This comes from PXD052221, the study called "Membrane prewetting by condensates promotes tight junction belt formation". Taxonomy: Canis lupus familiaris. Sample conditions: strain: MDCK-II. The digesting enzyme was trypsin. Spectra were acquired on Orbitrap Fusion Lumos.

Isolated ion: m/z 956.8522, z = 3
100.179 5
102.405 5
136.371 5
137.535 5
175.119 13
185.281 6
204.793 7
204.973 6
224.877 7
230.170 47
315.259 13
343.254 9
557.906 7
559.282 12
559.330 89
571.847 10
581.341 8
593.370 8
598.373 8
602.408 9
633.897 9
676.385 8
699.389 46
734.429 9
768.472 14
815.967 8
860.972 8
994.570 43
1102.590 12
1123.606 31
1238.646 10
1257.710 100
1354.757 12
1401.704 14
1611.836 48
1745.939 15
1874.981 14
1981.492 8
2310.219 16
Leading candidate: [+229.1629]-LTDPK[+229.1629]EDPIYDEPEGLAPAALR
Estimated probability: 0.99
Also possible: nothing close
Mods: a TMT 6/10/11-plex tag on the N-terminus and a TMT 6/10/11-plex tag on K5 | Chemical formula: C123[13C]8H208N28[15N]2O41 | Mass error: +0.9 ppm | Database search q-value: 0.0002 | Order not shown by the fragments: T2-D3, P4-E6, P13-E14, G15-L16, A17-L21
Assigned peaks:
175.119	y1
598.373	y6
768.472	y8
994.570	y10
1123.606	y11
1238.646	y12
1401.704	y13
1611.836	y15
2310.219	y19
343.254	b1
559.330	b3
571.847	b6++
1257.710	b7
1354.757	b8
734.429	b9++
815.967	b10++
1745.939	b11
1874.981	b12
581.341	y6-NH3
315.259	a1
699.389	internal-DPK[+229.1629]E
230.170	tag ion